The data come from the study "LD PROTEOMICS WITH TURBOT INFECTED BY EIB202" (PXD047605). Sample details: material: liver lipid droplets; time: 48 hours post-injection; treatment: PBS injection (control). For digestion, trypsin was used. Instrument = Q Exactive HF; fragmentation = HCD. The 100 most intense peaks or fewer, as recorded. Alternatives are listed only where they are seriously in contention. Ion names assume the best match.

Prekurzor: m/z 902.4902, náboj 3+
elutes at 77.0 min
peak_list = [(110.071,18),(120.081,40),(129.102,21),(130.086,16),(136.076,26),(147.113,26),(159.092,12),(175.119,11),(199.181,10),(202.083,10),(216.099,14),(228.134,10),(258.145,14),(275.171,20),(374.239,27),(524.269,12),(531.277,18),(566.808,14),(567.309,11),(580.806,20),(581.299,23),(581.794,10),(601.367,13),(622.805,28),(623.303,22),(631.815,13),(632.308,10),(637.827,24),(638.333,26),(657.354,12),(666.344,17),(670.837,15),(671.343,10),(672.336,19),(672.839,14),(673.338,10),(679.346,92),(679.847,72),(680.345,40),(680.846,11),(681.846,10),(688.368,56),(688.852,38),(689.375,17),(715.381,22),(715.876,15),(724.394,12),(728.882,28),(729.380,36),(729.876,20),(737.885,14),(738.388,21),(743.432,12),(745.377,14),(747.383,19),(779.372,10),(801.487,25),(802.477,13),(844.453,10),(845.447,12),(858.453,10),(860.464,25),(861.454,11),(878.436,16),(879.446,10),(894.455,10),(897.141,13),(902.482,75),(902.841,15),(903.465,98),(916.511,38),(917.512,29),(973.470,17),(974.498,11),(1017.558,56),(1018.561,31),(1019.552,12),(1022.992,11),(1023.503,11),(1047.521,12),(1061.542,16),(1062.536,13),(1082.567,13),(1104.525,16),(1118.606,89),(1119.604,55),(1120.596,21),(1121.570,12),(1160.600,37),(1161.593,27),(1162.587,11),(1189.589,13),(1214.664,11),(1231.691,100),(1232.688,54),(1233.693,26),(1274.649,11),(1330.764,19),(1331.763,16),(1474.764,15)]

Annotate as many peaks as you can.
110.071 = imm H, 129.102 = y_1-H2O, 130.086 = y_1-NH3, 147.113 = y_1, 202.083 = SN internal, 216.099 = NT internal, 228.134 = NI internal, 258.145 = y_2-NH3, 275.171 = y_2, 374.239 = y_3, 531.277 = b_10++, 580.806 = b_11++, 601.367 = y_5, 637.827 = b_12++, 638.333 = b_12++ isotope, 679.346 = b_13-H2O++, 679.847 = b_13-H2O++ isotope, 680.345 = b_13-H2O++ 2nd isotope, 680.846 = b_13-H2O++ 3rd isotope, 728.882 = b_14-H2O++, 729.380 = b_14-H2O++ isotope, 729.876 = b_14-H2O++ 2nd isotope, 737.885 = b_14++, 738.388 = b_14++ isotope, 747.383 = b_7, 801.487 = y_7, 860.464 = b_8, 902.482 = parent+++, 916.511 = y_8, 917.512 = y_8 isotope, 1017.558 = y_9, 1018.561 = y_9 isotope, 1061.542 = b_10, 1118.606 = y_10, 1119.604 = y_10 isotope, 1160.600 = b_11, 1214.664 = y_11-NH3, 1231.691 = y_11, 1232.688 = y_11 isotope, 1233.693 = y_11 2nd isotope, 1274.649 = b_12, 1330.764 = y_12, 1331.763 = y_12 isotope, 1474.764 = b_14

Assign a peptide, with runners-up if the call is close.
LPDVNHALSNVNTVLTTDLSNIVQK, 99%

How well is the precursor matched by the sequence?
We calculate m/z 902.4871, so the error is +3.4 ppm.

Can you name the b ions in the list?
b7, b8, b10, b11, b12 and b14.